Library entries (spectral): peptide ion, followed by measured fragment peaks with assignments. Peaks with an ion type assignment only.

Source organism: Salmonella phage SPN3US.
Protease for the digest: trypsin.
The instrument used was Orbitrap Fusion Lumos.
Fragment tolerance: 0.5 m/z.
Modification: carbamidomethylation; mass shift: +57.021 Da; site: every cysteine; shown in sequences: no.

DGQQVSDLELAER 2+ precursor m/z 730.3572
173.1 [126] b2;
175.1 [202] y1;
283.1 [155] b3-H2O;
301.1 [312] b3;
304.2 [64] y2;
375.2 [125] y3;
412.2 [123] b4-NH3;
429.2 [177] b4;
488.3 [207] y4;
528.3 [72] b5;
617.3 [157] y5;
635.3 [80] y11-H2O++;
845.4 [185] y7;
932.4 [1000] y8;
933.4 [104] y8 iso1;
1031.5 [427] y9;
1159.5 [126] y10
Assignment confidence: near certain